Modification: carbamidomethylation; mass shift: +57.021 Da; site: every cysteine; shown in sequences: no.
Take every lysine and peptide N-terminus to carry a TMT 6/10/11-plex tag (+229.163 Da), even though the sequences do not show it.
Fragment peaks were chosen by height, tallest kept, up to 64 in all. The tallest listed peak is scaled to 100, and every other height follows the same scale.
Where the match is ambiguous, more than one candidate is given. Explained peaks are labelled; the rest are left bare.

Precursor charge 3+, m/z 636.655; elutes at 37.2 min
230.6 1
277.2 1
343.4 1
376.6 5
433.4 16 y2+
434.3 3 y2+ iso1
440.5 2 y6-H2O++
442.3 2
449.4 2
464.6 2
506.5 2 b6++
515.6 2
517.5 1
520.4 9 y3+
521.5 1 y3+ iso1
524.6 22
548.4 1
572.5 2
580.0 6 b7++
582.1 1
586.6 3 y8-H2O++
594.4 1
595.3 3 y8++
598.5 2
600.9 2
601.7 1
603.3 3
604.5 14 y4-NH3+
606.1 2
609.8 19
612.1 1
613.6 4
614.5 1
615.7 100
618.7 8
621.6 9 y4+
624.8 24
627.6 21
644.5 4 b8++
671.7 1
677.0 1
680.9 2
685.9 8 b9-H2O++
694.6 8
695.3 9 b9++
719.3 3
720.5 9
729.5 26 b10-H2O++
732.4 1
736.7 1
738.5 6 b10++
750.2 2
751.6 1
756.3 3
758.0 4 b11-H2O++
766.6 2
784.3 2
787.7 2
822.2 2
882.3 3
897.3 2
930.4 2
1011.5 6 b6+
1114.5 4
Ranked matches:
1. LQTM[+15.9949]YEM[+15.9949]ETSGK	almost certain, 99%
Monoisotopic mass: 1906.9422 Da
Matched intensity: 32%
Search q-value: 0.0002
Source protein: Mitochondrial ornithine transporter 1 (SLC25A15, Q9Y619)
Neutral mass: 1906.943 Da

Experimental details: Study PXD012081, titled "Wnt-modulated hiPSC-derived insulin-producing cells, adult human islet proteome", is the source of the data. organism=Homo sapiens. The protease used was trypsin. MS/MS on Orbitrap Fusion, fragmentation by CID. Fragment masses are of low resolution, good to about 0.5 m/z.